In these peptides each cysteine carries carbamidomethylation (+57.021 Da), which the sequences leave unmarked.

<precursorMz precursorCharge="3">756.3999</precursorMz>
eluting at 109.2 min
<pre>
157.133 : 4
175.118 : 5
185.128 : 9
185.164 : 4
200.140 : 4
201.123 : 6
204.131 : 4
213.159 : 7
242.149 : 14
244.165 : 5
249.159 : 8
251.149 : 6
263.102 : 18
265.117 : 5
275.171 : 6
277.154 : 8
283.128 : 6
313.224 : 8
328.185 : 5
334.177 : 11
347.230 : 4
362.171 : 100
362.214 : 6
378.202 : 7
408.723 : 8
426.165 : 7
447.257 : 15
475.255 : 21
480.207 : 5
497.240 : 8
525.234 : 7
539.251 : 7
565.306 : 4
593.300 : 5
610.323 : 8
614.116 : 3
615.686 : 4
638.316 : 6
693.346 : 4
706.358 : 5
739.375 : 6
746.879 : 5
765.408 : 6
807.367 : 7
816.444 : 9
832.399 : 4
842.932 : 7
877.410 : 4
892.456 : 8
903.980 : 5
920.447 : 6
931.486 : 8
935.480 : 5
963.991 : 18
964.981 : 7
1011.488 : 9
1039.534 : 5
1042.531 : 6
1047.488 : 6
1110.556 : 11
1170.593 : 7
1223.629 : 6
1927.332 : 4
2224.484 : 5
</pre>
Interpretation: RYIQGYTEVLIDPDKESLK (confidence 90%)
PTMs: none
Error: -2.9 ppm
Intensity explained: 12%
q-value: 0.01
Protein match: TldD protein (tldD, O67819)
Organism: Aquifex aeolicus
Measured neutral mass: 2266.178 Da
Order not shown by the fragments: R1-E8, P13-E16, S17-K19
Assigned peaks:
347.230: y3
816.444: y7
408.723: y7++
931.486: y8
1011.488: b8
1110.556: b9
1223.629: b10
497.240: b8-H2O++

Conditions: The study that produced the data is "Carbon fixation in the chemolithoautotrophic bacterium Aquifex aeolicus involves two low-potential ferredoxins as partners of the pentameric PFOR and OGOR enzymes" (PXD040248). The sample material stems from Aquifex aeolicus. Conditions of this sample: strain: VF5; material: cells; medium: SME mineral medium with thiosulfate under H2/CO2; time: late exponential phase; extract: total protein extract (5% SDS), S-Trap digestion. The digesting enzyme was trypsin. Note that the data were acquired on Q Exactive with HCD fragmentation.